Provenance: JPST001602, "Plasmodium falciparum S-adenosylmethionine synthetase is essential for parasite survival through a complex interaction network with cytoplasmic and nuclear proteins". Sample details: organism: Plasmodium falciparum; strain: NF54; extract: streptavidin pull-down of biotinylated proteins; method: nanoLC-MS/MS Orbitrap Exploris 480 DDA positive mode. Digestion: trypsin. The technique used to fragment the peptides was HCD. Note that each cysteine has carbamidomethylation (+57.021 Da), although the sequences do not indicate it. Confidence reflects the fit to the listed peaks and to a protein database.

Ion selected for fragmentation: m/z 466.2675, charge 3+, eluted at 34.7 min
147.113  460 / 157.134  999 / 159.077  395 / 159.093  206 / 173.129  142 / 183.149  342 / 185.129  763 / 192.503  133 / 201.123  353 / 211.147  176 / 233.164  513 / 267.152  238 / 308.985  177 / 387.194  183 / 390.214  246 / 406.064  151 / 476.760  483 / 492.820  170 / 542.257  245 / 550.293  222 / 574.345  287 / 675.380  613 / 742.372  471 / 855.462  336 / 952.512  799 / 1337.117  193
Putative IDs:
#1 IAIFPLSLHEEK (99%)
PTMs: none | Calculated mass: 1395.7762 Da | Mass error: +3.2 ppm | Residues the ladder does not order: I1-A2, S7-L8, H9-E11
Fragment assignments: y1 147.11, a2 157.13, internal LS-CO 173.13, b2 185.13, internal LS 201.12, y8++ 476.76, y4 542.26, y9++ 550.29, y6 742.37, y7 855.46, y8 952.51